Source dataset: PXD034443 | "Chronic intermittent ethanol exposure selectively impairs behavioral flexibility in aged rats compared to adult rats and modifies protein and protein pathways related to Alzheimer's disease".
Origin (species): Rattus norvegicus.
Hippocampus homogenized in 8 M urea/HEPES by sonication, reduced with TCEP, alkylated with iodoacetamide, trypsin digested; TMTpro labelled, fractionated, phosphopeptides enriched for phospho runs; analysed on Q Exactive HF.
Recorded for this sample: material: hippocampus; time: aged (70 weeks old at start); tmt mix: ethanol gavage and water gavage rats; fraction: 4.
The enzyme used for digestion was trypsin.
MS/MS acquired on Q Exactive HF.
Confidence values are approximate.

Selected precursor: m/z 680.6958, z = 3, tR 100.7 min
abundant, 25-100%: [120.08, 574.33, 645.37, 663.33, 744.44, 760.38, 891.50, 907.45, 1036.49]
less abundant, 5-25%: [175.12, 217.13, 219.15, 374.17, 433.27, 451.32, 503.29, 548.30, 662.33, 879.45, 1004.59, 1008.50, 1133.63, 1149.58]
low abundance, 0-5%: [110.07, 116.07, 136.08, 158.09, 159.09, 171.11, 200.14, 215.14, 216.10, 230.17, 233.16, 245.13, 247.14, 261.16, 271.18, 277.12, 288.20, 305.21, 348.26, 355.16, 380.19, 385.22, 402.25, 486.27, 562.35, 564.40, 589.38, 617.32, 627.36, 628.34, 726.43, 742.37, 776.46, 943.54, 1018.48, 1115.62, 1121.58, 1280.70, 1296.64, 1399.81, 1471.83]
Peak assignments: 175.12 is y1 +R, 288.20 is y2 +I, 402.25 is y3 +N, 503.29 is y4 +T, 574.33 is y5 +A, 645.37 is y6 +A, 744.44 is y7 +V, 891.50 is y8 +F, 1004.59 is y9 +L, 1133.63 is y10 +E, 1280.70 is y11 +F, 433.27 is b1 +[TMTpro]-Q, 548.30 is b2 +D, 663.33 is b3 +D, 760.38 is b4 +P, 907.45 is b5 +F, 1036.49 is b6 +E, 1149.58 is b7 +L, 1296.64 is b8 +F, 158.09 is y1-NH3, 271.18 is y2-NH3, 385.22 is y3-NH3, 486.27 is y4-NH3, 627.36 is y6-H2O, 628.34 is y6-NH3, 726.43 is y7-H2O, 1115.62 is y10-H2O, 742.37 is b4-H2O, 1018.48 is b6-H2O, 879.45 is a5, 1008.50 is a6, 1121.58 is a7, 171.11 is int. VA, 216.10 is int. TN, 217.13 is int. PF-CO, 219.15 is int. FV-CO, 233.16 is int. LF-CO, 245.13 is int. PF, 247.14 is int. FV, 261.16 is int. LF, 277.12 is int. FE, 374.17 is int. PFE, 120.08 is imm(F), 305.21 is intact tag
Ranking: {"[TMTpro]-QDDPFELFVAATNIR": 0.99}
Modifications: a TMTpro tag on the N-terminus
Elemental formula: C86[13C]7H143N21[15N]2O28
Theoretical neutral mass: 2039.0648 Da
Error: +0.4 ppm
Bonds covered: 14 of 14
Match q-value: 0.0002